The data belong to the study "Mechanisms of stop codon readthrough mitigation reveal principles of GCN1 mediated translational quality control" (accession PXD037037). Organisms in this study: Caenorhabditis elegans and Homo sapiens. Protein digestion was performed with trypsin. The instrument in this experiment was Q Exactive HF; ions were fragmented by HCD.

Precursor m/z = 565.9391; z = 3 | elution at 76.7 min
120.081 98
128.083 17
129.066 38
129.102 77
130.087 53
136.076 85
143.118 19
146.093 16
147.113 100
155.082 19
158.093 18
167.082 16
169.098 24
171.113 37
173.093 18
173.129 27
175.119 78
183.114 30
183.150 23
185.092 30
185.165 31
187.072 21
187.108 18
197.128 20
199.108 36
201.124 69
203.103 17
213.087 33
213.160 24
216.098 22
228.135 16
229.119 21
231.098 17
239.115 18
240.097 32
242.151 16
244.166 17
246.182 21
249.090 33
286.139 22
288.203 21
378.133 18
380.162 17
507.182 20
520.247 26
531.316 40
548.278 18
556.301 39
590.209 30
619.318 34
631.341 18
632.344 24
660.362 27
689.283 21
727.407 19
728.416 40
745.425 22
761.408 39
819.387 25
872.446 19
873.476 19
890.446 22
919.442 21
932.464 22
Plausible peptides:
1. TM[Oxidation]EETVVETEGEVVK | confident
Mods: oxidation on M2; Formula: C70H118N16O30S; Precursor mass error: +2.0 ppm; Explained intensity: 31%; Bonds covered: 10 of 14; Source protein: Arrestin C-terminal-like domain-containing protein (arrd-25, Q17624); Residues: 431-445; Species: Caenorhabditis elegans; Order taken from the database: T1-M2, T5-V7, G11-E12
Fragment ions:
147.113	y1
246.182	y2
173.129	y3++
531.316	y5
660.362	y6
761.408	y7
890.446	y8
249.090	b2
378.133	b3
507.182	b4
129.102	y1-H2O
130.087	y1-NH3
872.446	y8-H2O
185.092	b2-CH4SO
590.209	b5-H2O
689.283	b6-H2O
286.139	int(GEV)